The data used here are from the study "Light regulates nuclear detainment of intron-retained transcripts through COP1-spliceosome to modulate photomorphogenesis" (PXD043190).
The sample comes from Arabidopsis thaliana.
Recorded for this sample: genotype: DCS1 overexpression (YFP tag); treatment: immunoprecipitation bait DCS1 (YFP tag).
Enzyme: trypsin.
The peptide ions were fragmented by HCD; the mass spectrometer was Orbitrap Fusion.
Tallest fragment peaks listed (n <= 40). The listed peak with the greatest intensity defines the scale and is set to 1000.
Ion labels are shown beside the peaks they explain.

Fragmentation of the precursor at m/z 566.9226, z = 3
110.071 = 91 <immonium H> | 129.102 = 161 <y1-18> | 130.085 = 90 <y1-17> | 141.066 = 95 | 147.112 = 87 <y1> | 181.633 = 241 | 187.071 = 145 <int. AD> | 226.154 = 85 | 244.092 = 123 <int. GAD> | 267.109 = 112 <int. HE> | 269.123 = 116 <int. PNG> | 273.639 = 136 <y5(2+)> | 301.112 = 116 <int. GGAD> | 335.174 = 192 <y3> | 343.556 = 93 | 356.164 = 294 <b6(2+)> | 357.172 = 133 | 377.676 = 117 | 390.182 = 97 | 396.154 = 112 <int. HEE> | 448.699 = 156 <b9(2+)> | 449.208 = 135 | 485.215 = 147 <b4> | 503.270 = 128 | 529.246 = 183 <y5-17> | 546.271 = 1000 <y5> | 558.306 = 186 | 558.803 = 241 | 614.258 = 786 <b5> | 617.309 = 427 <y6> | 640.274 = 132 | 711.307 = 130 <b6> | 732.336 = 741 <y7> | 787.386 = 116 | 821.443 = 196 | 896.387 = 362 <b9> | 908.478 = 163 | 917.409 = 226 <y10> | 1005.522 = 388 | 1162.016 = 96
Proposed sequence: AFHEEPAGGADAPNGMK, probability 99%
Molecular formula: C72H107N21O25S | Calculated mass: 1697.7468 Da | Precursor mass error: -0.5 ppm | Matched intensity: 69% | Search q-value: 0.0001 | Measured neutral mass: 1697.746 Da